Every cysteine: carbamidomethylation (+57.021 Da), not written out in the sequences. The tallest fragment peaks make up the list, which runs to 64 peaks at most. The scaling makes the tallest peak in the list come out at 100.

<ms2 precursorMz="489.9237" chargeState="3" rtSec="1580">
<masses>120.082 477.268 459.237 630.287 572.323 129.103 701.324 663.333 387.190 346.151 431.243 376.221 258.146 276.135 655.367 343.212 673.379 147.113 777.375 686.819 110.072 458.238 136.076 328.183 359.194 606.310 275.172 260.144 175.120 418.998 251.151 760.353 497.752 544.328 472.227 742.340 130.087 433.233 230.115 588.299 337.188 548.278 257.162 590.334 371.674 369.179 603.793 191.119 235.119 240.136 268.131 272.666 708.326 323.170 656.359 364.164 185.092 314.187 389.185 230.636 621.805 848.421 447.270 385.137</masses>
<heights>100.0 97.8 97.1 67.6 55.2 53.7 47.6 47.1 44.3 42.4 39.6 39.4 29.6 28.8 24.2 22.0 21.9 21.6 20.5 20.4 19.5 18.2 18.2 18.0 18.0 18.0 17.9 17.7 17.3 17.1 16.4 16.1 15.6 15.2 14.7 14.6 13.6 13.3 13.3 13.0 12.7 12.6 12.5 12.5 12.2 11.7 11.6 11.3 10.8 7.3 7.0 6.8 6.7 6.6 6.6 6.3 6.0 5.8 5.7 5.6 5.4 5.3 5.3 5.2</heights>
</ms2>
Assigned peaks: immonium H (110.072); y1-H2O (129.103); y1-NH3 (130.087); y1 (147.113); int TQ (230.115); int PH (235.119); int HL (251.151); y2-H2O (257.162); y2-NH3 (258.146); y2 (275.172); b6-H2O^2 (337.188); b3-H2O (346.151); y3-NH3 (359.194); b3 (364.164); y3 (376.221); b4-H2O (459.237); y4 (477.268); b5-H2O (572.323); y5-H2O (588.299); b5 (590.334); y5 (606.310); y6 (663.333); y7-NH3 (760.353); y7 (777.375)
Match: EPHLLTNGETTQK (prob. 99%)
Elemental formula: C62H102N18O23; Error: +8.7 ppm; Bonds covered: 9 of 12; Protein match: Drebrin (DBN1, Q16643); Residues: 576-588; Protein's organism: Homo sapiens; Measured neutral mass: 1466.749 Da

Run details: The origin of the sample is Homo sapiens. Note that fragmentation was by HCD.